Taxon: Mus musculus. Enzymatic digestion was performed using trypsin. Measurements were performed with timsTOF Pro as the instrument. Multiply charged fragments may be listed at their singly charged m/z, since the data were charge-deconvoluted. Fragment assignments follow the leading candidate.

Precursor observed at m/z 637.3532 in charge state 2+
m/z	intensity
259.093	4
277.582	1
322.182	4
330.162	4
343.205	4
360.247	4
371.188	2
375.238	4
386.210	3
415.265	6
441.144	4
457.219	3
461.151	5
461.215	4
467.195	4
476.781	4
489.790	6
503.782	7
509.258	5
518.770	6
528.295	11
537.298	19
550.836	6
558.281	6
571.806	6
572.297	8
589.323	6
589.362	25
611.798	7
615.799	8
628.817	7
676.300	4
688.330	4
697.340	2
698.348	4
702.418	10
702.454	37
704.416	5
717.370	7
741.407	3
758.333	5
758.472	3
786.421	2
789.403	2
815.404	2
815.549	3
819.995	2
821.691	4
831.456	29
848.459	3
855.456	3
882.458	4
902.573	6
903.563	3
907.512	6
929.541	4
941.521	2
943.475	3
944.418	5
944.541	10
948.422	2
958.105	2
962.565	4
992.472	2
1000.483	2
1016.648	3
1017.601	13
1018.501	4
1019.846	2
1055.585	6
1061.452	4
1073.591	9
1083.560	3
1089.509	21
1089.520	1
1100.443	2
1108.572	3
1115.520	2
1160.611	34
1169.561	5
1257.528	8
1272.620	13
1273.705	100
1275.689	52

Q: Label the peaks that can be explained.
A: 702.42 [y5]; 831.46 [y6]; 944.54 [y7]; 1073.59 [y8]; 537.30 [y8++]; 1160.61 [y9]; 330.16 [b3]; 572.30 [b5]; 786.42 [b6]; 1055.59 [y8-H2O]; 528.30 [y8-H2O++]; 571.81 [y9-H2O++]; 1273.71 [prec]

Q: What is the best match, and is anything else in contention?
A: ISEIEK[+86.0368]EIAR
Estimated confidence: 0.90
Lower-ranked matches: none close

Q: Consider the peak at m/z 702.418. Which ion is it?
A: Assignment for m/z 702.418: y5, i.e. the last 5 residues (KEIAR), charge 1+.